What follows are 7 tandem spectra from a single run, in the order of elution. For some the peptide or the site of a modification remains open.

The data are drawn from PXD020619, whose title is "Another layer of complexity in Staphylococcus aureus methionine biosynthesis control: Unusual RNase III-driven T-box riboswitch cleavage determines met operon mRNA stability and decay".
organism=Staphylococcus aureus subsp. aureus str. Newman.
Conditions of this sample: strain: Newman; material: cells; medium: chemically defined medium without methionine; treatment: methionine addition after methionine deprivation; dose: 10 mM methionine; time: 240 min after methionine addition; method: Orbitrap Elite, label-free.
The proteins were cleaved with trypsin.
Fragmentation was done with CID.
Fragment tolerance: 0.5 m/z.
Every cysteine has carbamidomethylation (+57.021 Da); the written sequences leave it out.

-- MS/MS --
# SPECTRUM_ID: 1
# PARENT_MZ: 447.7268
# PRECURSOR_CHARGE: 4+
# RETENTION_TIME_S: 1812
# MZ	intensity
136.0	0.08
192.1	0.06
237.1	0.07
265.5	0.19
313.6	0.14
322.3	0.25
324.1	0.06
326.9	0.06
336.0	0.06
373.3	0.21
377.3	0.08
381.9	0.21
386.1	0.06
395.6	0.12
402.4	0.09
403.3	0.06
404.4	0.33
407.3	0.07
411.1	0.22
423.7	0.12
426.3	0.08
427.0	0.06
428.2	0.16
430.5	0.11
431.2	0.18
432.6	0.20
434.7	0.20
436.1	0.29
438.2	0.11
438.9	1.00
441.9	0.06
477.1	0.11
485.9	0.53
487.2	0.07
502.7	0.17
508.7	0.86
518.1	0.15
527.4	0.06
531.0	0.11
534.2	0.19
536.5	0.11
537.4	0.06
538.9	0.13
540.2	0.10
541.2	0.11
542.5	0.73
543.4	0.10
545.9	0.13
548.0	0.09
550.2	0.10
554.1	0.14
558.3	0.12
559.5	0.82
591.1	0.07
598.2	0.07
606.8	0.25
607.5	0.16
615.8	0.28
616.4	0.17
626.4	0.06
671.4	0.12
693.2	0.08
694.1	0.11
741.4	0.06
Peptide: YTHGVLFYHEHSGLK - 0.99
Matched intensity: 35%
From protein: Putative lipid kinase NWMN_0695 (NWMN_0695, A6QF35)
Residues whose order the peaks leave open: G4-V5, Y8-E10, H11-K15
What each peak is:
mz,ion
541.2,y5
485.9,y8++
559.5,y9++
694.1,y12++
508.7,y13+++
542.5,y14+++
558.3,b5
671.4,b6
540.2,b5-H2O
237.1,a2
404.4,y4 or y7++
136.0,Y immonium

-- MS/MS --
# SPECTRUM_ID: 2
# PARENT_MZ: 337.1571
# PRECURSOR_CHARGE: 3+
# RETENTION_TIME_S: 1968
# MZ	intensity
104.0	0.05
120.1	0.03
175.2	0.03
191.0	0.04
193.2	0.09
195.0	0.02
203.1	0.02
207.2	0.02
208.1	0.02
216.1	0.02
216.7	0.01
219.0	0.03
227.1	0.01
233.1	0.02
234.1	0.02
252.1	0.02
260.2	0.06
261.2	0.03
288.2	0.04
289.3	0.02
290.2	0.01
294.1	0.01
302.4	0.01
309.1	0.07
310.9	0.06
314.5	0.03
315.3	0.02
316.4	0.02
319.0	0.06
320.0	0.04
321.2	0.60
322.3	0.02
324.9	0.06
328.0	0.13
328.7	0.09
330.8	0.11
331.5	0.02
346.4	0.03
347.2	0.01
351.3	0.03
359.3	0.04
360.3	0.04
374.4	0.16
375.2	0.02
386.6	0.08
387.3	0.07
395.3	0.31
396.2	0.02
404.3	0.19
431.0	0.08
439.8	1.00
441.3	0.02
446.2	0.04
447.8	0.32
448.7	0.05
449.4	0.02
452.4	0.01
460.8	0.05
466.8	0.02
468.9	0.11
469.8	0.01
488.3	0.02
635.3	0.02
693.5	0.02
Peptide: MANFDHFK - 0.60; alternatively something else - 0.40
What each peak is:
mz,ion
404.3,y6++
439.8,y7++
395.3,y6-H2O++
175.2,a2
431.0,y7-H2O++ or y3
120.1,F immonium

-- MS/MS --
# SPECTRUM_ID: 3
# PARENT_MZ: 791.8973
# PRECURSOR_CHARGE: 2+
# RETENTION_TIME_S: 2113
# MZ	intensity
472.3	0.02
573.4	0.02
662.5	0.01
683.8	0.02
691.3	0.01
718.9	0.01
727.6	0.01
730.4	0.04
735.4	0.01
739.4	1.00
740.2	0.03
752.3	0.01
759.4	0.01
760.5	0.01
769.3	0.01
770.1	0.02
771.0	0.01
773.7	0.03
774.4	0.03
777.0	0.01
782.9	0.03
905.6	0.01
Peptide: unidentified

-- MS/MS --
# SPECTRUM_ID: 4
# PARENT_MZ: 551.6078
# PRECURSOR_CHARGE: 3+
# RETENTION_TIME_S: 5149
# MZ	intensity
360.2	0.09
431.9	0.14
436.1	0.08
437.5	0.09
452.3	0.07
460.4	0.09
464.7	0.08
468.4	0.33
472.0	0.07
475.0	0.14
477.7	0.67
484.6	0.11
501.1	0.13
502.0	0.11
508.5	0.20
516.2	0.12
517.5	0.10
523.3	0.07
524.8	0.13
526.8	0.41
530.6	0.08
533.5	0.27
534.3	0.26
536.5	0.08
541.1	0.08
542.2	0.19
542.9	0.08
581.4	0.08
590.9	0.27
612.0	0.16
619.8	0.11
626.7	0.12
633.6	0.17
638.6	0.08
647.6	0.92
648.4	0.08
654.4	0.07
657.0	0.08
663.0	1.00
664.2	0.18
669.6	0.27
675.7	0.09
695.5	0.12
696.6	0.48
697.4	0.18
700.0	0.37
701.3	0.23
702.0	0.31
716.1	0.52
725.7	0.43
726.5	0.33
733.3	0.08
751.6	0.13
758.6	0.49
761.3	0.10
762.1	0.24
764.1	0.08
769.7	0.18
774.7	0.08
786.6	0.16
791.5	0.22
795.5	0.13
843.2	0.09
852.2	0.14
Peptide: no confident match

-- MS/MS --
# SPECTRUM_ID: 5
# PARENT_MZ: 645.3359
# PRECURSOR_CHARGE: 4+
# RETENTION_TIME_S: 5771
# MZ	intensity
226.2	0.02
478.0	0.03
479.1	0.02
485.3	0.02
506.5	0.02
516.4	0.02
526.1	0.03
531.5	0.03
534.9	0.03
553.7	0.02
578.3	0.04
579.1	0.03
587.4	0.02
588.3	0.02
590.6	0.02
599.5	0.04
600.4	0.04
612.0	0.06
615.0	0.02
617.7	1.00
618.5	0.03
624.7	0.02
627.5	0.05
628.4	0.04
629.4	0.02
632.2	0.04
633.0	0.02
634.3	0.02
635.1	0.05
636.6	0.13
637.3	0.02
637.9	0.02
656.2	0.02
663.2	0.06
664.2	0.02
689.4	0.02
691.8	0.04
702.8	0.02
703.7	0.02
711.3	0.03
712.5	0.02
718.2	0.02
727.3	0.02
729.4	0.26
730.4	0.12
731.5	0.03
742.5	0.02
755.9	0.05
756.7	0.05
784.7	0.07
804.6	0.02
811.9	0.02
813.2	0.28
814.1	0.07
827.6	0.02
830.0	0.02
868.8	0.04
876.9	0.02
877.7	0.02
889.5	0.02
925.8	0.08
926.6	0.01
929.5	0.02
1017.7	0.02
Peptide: IHSDFEPQGDQPQAIKEIVEGIK - 0.90
Matched intensity: 54%
From protein: UvrABC system protein B (uvrB, A0A0H3KBJ6)
Residues whose order the peaks leave open: I1-F5, P7-Q8, D10-Q11, P12-K23
What each peak is:
mz,ion
663.2,y12++
784.7,y14++
813.2,y15++
617.7,y17+++
600.4,b5
729.4,b6
711.3,b6-H2O
730.4,b6 iso1

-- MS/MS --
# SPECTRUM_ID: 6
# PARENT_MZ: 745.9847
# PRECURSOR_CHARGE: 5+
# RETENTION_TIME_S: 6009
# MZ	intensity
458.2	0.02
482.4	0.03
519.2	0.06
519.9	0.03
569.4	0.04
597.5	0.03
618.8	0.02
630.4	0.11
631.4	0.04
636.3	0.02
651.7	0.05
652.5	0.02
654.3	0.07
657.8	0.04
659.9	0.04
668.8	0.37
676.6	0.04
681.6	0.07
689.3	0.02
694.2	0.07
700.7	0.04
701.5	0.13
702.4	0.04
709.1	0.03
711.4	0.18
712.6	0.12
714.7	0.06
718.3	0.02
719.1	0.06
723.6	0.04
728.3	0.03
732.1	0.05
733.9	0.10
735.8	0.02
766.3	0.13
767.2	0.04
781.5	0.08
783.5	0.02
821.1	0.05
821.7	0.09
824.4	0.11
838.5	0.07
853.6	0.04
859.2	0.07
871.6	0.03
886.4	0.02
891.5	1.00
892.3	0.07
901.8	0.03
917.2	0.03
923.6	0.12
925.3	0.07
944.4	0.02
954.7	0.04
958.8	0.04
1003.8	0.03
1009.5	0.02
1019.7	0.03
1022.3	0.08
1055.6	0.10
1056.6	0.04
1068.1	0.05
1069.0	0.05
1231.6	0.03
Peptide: AKETFYITTPIYYPSGNLHIGHAYSTVAGDVIAR - 0.90
Matched intensity: 35%
From protein: Methionine--tRNA ligase (metG, P67578)
Residues whose order the peaks leave open: A1-I7, P10-Y13, S15-V27, G29-R34
What each peak is:
mz,ion
630.4,y6
701.5,y7
1019.7,y20++
1068.1,y21++
891.5,y25+++
853.6,b7
1055.6,b9
1022.3,b18-NH3++
631.4,y6 iso1
702.4,y7 iso1
1056.6,b9 iso1

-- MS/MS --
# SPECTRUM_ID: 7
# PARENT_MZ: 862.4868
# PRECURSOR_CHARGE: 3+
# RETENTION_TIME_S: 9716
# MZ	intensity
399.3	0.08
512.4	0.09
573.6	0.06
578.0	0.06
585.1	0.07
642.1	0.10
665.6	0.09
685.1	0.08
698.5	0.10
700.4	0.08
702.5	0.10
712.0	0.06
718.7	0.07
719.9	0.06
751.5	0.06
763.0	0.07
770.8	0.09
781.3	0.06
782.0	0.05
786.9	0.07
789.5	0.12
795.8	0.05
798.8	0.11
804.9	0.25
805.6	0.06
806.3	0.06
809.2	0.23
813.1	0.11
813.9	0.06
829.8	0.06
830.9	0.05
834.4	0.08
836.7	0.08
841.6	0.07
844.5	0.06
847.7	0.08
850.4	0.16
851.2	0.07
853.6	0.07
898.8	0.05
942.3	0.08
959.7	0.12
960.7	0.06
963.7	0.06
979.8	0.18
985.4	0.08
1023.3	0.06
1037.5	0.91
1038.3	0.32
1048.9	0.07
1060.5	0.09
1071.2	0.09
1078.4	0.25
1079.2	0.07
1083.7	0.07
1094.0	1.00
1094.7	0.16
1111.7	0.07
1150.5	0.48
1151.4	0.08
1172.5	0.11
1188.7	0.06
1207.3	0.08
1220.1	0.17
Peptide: unknown